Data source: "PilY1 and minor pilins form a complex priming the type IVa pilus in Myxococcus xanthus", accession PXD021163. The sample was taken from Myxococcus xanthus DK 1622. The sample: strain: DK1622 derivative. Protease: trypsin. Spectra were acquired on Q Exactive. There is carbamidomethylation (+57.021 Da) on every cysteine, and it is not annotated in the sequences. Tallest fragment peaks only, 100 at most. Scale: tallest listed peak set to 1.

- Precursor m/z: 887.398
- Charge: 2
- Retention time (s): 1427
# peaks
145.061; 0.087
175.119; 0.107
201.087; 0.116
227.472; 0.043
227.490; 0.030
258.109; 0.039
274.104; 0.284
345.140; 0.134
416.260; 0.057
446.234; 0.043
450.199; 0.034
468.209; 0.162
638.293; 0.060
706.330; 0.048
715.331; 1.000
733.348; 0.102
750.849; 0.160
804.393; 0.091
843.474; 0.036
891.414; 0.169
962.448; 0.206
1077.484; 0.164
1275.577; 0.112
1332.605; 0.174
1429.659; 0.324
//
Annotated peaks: 175.119 (y(1) +R), 446.234 (y(4) +EAA), 733.348 (y(7) +ATD), 804.393 (y(8) +A), 891.414 (y(9) +S), 962.448 (y(10) +A), 1077.484 (y(11) +D), 1275.577 (y(13) +PT), 638.293 (y(13)²⁺), 1332.605 (y(14) +G), 1429.659 (y(15) +P), 715.331 (y(15)²⁺), 750.849 (y(16)²⁺ +A), 145.061 (b(2) +SG), 274.104 (b(3) +E), 345.140 (b(4) +A), 706.330 (y(15)-H2O²⁺), 201.087 (internal-EA), 258.109 (internal-GEA), 468.209 (internal-PGPTD)
Plausible peptides:
* SGEAPGPTDASAATDEAAR: 0.99
PTMs: none | Molecular formula: C70H112N22O32 | Theoretical neutral mass: 1772.7813 Da | Explained intensity: 95% | Cleavages seen: 12 of 18 | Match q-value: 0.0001 | Protein: Uncharacterized protein (MXAN_4070, Q1D525) | Residues: 54-72 | Observed mass: 1772.781 Da | Order not fixed by the main ion series: S1-G2, P7-T8, A13-D15, E16-A18